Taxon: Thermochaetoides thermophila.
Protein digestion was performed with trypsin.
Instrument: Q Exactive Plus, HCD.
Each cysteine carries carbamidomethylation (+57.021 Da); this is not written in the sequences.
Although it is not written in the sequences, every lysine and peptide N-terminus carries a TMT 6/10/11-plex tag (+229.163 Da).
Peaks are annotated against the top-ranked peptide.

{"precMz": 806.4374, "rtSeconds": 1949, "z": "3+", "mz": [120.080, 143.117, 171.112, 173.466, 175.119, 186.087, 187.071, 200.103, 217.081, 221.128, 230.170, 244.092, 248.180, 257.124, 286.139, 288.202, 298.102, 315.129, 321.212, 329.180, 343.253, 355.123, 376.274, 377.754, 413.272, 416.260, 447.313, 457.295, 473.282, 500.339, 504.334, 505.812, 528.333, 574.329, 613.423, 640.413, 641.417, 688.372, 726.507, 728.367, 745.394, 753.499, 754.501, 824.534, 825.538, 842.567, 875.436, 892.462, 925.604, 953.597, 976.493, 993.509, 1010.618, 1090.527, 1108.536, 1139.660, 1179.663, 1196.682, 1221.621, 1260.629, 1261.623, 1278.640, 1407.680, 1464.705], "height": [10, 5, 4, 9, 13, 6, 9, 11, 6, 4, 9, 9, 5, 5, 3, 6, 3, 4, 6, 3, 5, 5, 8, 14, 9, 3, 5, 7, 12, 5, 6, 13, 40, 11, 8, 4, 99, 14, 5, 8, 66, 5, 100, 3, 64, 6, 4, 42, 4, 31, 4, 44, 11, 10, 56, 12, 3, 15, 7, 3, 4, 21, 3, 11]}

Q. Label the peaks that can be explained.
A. 175.12 -> y1, 288.20 -> y2, 416.26 -> y3, 473.28 -> y4, 574.33 -> y5, 688.37 -> y6, 745.39 -> y7, 892.46 -> y8, 993.51 -> y9, 1108.54 -> y10, 1221.62 -> y11, 1278.64 -> y12, 1407.68 -> y13, 1464.71 -> y14, 343.25 -> b1, 457.30 -> b2, 528.33 -> b3, 641.42 -> b4, 754.50 -> b5, 825.54 -> b6, 953.60 -> b7, 1010.62 -> b8, 1139.66 -> b9, 1196.68 -> b10, 728.37 -> y7-NH3, 875.44 -> y8-NH3, 1090.53 -> y10-H2O, 1260.63 -> y12-H2O, 1261.62 -> y12-NH3, 1179.66 -> b10-NH3, 500.34 -> a3, 613.42 -> a4, 726.51 -> a5, 925.60 -> a7, 143.12 -> int GL-CO, 171.11 -> int GL, 186.09 -> int NA, 187.07 -> int GE, 200.10 -> int AQ, 217.08 -> int DT, 244.09 -> int GEG, 257.12 -> int AQG, 286.14 -> int GLD, 315.13 -> int QGE, 120.08 -> imm F, 230.17 -> tag ion

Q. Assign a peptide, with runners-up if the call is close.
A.
  LNALLAQGEGLDTFGNTGQLR (0.99)

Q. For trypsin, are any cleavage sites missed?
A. None present.

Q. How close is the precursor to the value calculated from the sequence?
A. Calc. m/z 806.4377, error -0.4 ppm.

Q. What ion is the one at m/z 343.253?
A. The signal at m/z 343.253 is annotated b1: the first residue (L), charge 1+.